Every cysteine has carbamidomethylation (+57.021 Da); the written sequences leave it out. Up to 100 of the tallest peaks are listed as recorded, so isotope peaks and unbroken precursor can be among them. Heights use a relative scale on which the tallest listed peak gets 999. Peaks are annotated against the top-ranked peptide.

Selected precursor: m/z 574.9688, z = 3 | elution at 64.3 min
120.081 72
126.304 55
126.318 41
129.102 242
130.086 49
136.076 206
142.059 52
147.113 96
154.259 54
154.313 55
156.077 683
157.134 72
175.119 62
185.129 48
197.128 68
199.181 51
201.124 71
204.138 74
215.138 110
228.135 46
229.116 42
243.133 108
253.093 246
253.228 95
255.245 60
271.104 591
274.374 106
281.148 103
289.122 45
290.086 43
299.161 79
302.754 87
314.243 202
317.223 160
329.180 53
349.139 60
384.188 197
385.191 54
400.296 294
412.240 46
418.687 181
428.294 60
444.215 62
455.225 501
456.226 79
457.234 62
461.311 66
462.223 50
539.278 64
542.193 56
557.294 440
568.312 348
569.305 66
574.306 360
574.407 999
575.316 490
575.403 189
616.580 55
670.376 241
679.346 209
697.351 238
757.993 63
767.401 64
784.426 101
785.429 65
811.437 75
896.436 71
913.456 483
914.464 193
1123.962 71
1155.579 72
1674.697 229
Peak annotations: y1 = 156.08; y2 = 271.10; y4 = 455.23; b8 = 913.46; b5 = 557.29; y5 = 568.31; y2-H2O = 253.09; b6 = 670.38; y6 = 697.35; y6-H2O = 679.35; y3 = 384.19; b8 isotope = 914.46; LE-CO internal = 215.14; LE internal = 243.13; b7 = 784.43; y4 isotope = 456.23; b10 = 1155.58; IA-CO internal = 157.13; b8-NH3 = 896.44; DI-CO internal = 201.12; b7 isotope = 785.43; b5-H2O = 539.28; b7-NH3 = 767.40; y3 isotope = 385.19; IA internal = 185.13; IN internal = 228.14; DI internal = 229.12
Matches:
1. KLEADINELEIALDH - 0.99
Modifications: none; Molecular formula: C75H123N19O27; Explained intensity: 49%; Bonds covered: 10 of 14; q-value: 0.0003; Termini: one end was not made by the enzyme; Order taken from the database: K1-D5

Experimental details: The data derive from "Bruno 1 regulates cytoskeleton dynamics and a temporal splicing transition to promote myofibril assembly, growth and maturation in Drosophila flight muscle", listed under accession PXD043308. Material from Drosophila melanogaster was analysed. Conditions of this sample: material: flight muscle. Cleaved with trypsin. Data were collected with HCD fragmentation on Q Exactive HF.